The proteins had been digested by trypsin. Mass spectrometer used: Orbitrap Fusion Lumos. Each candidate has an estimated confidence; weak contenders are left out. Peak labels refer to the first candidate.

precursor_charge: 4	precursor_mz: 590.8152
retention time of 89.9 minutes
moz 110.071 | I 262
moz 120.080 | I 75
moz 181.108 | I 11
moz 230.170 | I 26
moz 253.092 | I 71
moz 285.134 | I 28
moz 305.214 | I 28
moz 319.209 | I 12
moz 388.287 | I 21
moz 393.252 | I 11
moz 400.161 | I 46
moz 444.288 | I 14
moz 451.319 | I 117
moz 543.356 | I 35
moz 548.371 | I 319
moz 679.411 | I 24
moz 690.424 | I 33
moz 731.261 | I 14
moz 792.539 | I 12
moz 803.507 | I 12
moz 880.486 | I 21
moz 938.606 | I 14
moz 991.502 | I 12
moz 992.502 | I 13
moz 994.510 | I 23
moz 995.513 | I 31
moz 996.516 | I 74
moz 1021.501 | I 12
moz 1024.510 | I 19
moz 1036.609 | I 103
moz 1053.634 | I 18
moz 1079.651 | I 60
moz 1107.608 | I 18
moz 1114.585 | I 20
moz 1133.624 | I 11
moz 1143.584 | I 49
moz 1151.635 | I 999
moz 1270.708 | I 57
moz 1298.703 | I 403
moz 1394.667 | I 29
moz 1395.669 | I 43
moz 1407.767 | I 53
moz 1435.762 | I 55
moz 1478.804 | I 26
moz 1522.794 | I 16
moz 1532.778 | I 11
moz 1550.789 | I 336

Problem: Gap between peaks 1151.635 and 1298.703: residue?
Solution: A difference of 147.068 is observed; it matches phenylalanine (F), residue mass 147.068.

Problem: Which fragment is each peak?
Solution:
451.32	y1
548.37	y2
679.41	y3
1036.61	b6
1151.64	b7
1298.70	b8
1435.76	b9
1550.79	b10
543.36	b2-NH3
690.42	b3-NH3
803.51	b4-NH3
1133.62	b7-H2O
1532.78	b10-H2O
1270.71	a8
1407.77	a9
1522.79	a10
253.09	HD internal
285.13	FH internal
400.16	DFH internal
110.07	imm H
120.08	imm F
305.21	tag ion

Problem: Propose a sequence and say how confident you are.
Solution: (tmtpro)-RVFITDDFHDMMPK(tmtpro) (0.99)

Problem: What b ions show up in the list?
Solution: b6, b7, b8, b9 and b10.

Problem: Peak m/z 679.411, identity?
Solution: The annotation at m/z 679.411 is y3, which stands for the last 3 residues (MPK), charge 1+.